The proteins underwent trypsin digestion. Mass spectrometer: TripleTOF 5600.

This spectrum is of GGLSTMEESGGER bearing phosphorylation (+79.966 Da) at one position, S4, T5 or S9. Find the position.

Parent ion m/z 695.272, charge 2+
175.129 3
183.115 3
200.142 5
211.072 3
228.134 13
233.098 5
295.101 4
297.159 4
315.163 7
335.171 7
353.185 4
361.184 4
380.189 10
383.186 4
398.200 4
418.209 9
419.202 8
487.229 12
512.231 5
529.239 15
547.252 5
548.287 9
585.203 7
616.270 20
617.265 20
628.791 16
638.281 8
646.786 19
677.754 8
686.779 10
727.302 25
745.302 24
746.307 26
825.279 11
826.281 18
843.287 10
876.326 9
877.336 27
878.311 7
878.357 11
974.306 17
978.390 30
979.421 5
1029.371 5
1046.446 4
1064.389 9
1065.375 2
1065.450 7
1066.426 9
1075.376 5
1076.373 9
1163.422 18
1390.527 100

S9 accounts for b(6) at 547.252, y(5) at 585.203 and y(7) at 843.287, which T5 cannot do. The assignment to S9 agrees with b(4) at 315.163, y(5) at 585.203 and y(7) at 843.287, while the assignment to S4 does not. The site is S9: GGLSTMEES[Phospho]GGER.

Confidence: 99%
Ion assignments:
745.302  y(7)-H3PO4
616.270  y(6)-H3PO4
529.239  b(6)-H2O
228.134  b(3)
487.229  y(5)-H3PO4
825.279  y(7)-H2O
843.287  y(7)
418.209  y(4)
315.163  b(4)
585.203  y(5)
200.142  a(3)
547.252  b(6)
1029.371  b(10)
1075.376  y(9)
297.159  b(4)-H2O
361.184  y(3)
398.200  b(5)-H2O